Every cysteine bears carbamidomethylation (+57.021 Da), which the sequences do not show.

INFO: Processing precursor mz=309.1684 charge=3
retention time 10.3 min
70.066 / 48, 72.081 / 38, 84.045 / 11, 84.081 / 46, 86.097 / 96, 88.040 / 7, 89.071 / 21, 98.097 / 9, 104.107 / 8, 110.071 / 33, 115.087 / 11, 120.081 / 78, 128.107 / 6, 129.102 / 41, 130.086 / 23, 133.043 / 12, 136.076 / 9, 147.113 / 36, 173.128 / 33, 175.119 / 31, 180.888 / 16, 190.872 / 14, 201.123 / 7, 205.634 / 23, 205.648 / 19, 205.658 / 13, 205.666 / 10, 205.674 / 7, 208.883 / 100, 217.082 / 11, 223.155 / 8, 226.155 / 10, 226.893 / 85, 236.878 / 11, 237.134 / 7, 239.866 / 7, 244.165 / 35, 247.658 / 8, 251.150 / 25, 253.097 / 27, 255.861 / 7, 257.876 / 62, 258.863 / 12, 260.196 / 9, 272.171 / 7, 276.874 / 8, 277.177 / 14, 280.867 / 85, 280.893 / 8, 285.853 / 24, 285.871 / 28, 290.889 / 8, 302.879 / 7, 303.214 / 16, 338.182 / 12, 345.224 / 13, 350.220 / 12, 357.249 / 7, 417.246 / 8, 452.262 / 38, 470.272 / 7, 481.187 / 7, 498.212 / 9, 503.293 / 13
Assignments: 147.113 y1, 244.165 y2, 357.249 y3, 247.658 y4 2+, 129.102 y1-H2O, 130.086 y1-NH3, 226.155 y2-H2O, 338.182 internal TVH, 350.220 internal VHL, 498.212 internal CTVH, 70.066 imm(P), 72.081 imm(V), 84.081 imm(K-NH3), 86.097 imm(L/I), 110.071 imm(H), 133.043 imm(C(cam))
Sequence: ACTVHLPK, very strong, 98%
Theoretical neutral mass: 924.4851 Da | Mass error: -1.9 ppm | Backbone bonds with an ion: 4 of 7 | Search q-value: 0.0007 | Source protein: Pre-mRNA-processing factor 39 (Prpf39, Q8K2Z2) | Residues: 410-417 | Protein's organism: Mus musculus | Measured neutral mass: 924.483 Da

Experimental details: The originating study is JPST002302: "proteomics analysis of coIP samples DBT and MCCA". Organism(s): Mus musculus. Sample conditions: treatment: IgG control pull-down. Proteins were subjected to digestion with trypsin. Instrument = Q Exactive; fragmentation = HCD.